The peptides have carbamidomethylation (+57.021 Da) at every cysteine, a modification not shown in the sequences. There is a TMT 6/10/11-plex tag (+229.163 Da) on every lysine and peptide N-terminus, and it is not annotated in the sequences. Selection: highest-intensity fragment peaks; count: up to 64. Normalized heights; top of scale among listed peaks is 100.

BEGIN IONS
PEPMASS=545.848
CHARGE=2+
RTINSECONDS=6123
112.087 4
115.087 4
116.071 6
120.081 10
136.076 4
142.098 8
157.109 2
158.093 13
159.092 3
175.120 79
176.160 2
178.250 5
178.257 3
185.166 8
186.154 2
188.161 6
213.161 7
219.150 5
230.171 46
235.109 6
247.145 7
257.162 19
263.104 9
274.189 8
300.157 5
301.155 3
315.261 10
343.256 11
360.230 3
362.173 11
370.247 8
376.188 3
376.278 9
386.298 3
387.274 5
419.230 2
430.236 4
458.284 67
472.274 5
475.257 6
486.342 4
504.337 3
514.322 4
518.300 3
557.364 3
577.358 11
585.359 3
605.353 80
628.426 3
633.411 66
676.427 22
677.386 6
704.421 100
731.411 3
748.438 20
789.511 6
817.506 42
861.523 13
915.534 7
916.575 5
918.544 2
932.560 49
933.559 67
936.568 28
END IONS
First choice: LDFVIVR, high, 99%
Modified residues: only the fixed ones
Formula: C49[13C]4H88N11[15N]O12
Theoretical neutral mass: 1089.6749 Da
Explained intensity: 72%
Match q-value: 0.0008
From protein: Diacylglycerol kinase catalytic region (Dhaf_2392, B8FTI7)
Location: 220-226
Taxon: Desulfitobacterium hafniense
Residues the ladder does not order: none
Labelled peaks:
| m/z | ion |
|---|---|
| 175.12 | y1 +R |
| 274.19 | y2 +V |
| 387.27 | y3 +I |
| 486.34 | y4 +V |
| 633.41 | y5 +F |
| 748.44 | y6 +D |
| 343.26 | b1 +L |
| 458.28 | b2 +D |
| 605.35 | b3 +F |
| 704.42 | b4 +V |
| 817.51 | b5 +I |
| 916.58 | b6 +V |
| 157.11 | y1-H2O |
| 158.09 | y1-NH3 |
| 257.16 | y2-NH3 |
| 370.25 | y3-NH3 |
| 731.41 | y6-NH3 |
| 315.26 | a1 |
| 577.36 | a3 |
| 676.43 | a4 |
| 789.51 | a5 |
| 185.17 | int(VI-CO) |
| 213.16 | int(VI) |
| 219.15 | int(FV-CO) |
| 235.11 | int(DF-CO) |
| 247.15 | int(FV) |
| 263.10 | int(DF) |
| 360.23 | int(FVI) |
| 362.17 | int(DFV) |
| 475.26 | int(DFVI) |
| 112.09 | imm(R-NH3) |
| 120.08 | imm(F) |
| 230.17 | whole tag |

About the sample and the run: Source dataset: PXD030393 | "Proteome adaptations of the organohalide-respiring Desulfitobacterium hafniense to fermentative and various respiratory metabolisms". Sampled organism(s): Desulfitobacterium hafniense DCB-2. Digested with trypsin. Run on Orbitrap Fusion Lumos, fragmented with HCD.